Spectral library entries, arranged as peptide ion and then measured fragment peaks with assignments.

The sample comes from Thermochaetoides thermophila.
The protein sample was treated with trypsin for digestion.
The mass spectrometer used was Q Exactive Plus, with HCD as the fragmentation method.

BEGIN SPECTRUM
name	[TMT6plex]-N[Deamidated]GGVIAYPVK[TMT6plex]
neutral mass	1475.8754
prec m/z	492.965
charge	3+
m/z  intensità  assegnazione
119.049  2
120.080  1
136.075  63  imm(Y)
169.133  11  int. PV-CO
173.464  4
197.128  3  int. PV
207.112  2
230.169  12  tag ion
248.180  9
261.123  1  int. YP
286.701  28  y3++
336.199  2
345.196  13  b1
359.248  1  y1-NH3
365.237  1
368.233  2  y4++
375.271  2
376.274  49  y1
415.271  2
459.239  7  b3
459.732  1
463.306  1
473.804  1
474.340  1
475.343  30  y2
485.327  2
489.359  3
490.318  5
514.826  1
530.312  14  a4
554.387  1  y3-H2O
557.303  2
558.307  69  b4
563.337  1
571.394  3
572.395  100  y3
603.402  2
614.886  4
643.396  7  a5
653.380  1  b5-H2O
659.909  2
660.409  3
660.912  3
661.413  3
670.393  3
671.391  58  b5
678.367  6
686.391  4
698.439  1
714.434  8  a6
735.459  9  y4
741.425  3
742.428  70  b6
806.497  4  y5
858.457  2
876.464  1
877.496  5  a7
905.492  8  b7
END SPECTRUM
Confidence: 99%

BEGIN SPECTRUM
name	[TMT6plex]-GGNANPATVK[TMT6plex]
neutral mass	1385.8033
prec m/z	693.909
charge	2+
m/z  intensità  assegnazione
173.467  41
175.118  10
176.159  6
188.159  6
230.169  56  tag ion
248.180  27
252.134  5
272.171  12
287.191  5  b1
300.705  7
314.702  10
317.202  6
341.193  6
376.275  46  y1
406.215  4
429.267  8
458.254  14  b3
469.251  5
475.268  5
475.341  14  y2
501.298  7  a4
503.780  13
529.290  15  b4
539.339  6
540.289  5
571.315  6
576.393  12  y3
585.813  4
589.318  4
615.014  5
615.340  15  a5
643.335  62  b5
647.427  7  y4
655.320  5
660.349  6
663.851  10
671.895  9
672.375  8
678.650  12
678.984  8
679.735  11
680.073  6
680.401  10
684.897  12  precursor-H2O++
685.397  37  precursor-NH3++
688.396  9
688.729  5
689.065  7
727.419  10
744.479  68  y5
798.459  8
811.425  14  b7
858.526  12  y6
873.491  5
912.467  20  b8
929.561  7  y7
963.543  5
993.526  7  b9-H2O
1011.537  10  b9
1157.646  16
1211.657  6
1212.654  11
1228.681  40
1229.676  100
END SPECTRUM
Confidence: 99%

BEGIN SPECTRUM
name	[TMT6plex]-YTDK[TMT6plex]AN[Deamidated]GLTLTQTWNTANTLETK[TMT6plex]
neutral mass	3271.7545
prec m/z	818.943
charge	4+
m/z  intensità  assegnazione
149.557  8
159.091  46  imm(W)
198.087  7  int. NT-H2O
216.097  22  int. NT
230.113  7  int. TQ
230.170  15  tag ion
269.124  6  int. NTA-H2O
287.134  7  int. NTA
288.134  6  int. TW
376.275  34  y1
402.176  6  int. TWN
477.322  70  y2
519.304  9  b5++
540.639  6
546.642  5
576.316  7
576.818  76  b6++
588.354  11  y3-H2O
605.329  7  b7++
606.365  100  y3
609.308  14  b3
617.007  8
623.011  13
661.871  21  b8++
679.034  11
703.389  18  b9-H2O++
712.395  38  b9++
719.449  64  y4
750.731  15
754.940  6
756.734  10
759.931  10  b10-H2O++
765.743  6
768.937  55  b10++
797.453  6
802.491  6  y5-H2O
810.455  29  b11-H2O++
827.974  6
869.493  12
874.484  23  b12-H2O++
883.489  62  b12++
912.008  20
916.528  15  y6-H2O
917.518  18  y6-NH3
920.016  9
924.507  6
925.008  65  b13-H2O++
933.515  9
934.013  74  b13++
934.525  95
935.540  19
987.563  7  y7-H2O
988.552  9  y7-NH3
1005.577  20  y7
1013.056  9
1018.051  8  b14-H2O++
1027.053  14  b14++
1084.074  19  b15++
1089.606  6  y8-NH3
1106.624  11  y8
1134.598  6  b16++
1152.628  15  b6
1203.646  6  y9-NH3
1220.668  10  y9
END SPECTRUM
Confidence: 99%

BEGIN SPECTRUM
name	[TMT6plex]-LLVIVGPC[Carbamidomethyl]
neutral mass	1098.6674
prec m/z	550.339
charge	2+
m/z  intensità  assegnazione
120.080  1
133.043  3  imm(C(cam))
136.075  1
155.081  23  int. GP
162.021  1
172.108  1
173.462  2
173.472  2
179.048  28  y1
225.042  1
230.095  1
230.170  6  tag ion
239.094  2
276.100  100  y2
288.202  1
315.112  2  y3-H2O
315.258  4  a1
316.095  2
333.122  53  y3
343.253  16  b1
376.274  2
428.343  3  a2
432.190  3  y4
447.311  3
456.337  37  b2
499.344  1
527.411  7  a3
554.405  3
555.405  100  b3
557.349  2
640.495  7  a4
667.488  5
668.489  98  b4
670.434  3
673.370  2
739.564  5  a5
766.554  2
767.558  37  b5
783.516  1
786.452  2
823.578  2
824.579  37  b6
END SPECTRUM
Confidence: 99%

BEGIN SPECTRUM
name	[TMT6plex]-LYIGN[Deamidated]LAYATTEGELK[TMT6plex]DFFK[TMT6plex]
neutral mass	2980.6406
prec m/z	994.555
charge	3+
m/z  intensità  assegnazione
110.542  13
110.579  13
120.081  16  imm(F)
136.075  16  imm(Y)
155.081  23
173.465  52
219.112  15
230.169  68  tag ion
240.170  16
268.165  30
315.258  19  a1
339.201  28
343.253  51  b1
376.274  41  y1
475.237  12
506.316  45  b2
523.342  12  y2
530.276  23
619.400  36  b3
628.392  16  y6++
670.411  40  y3
676.420  15  b4
721.427  17  y8++
721.928  26  y8++ isotope
722.376  15
723.389  11
748.381  20
785.439  18  y4
791.448  100  b5
877.420  30
878.426  32
880.460  30
895.508  24
904.536  18  b6
922.515  16  y12++
948.461  29
975.566  26  b7
980.216  12
988.555  14  precursor-H2O+++
988.884  31  precursor-NH3+++
1004.041  11  y13++
1008.592  15
1039.571  12  y14++
1040.062  20
1049.508  23
1050.512  23
1079.627  14
1096.103  57  y15++
1096.606  91  y15++ isotope
1137.534  12
1150.665  12
1153.613  11  y16++
1154.117  23  y16++ isotope
1156.615  20  b17++
1182.127  18  y17++
1182.628  42  y17++ isotope
1239.172  20
1247.571  20
1248.573  25
1265.580  53
1266.584  97
1320.205  15  y19++
1412.765  45
1419.804  14
END SPECTRUM
Confidence: 99%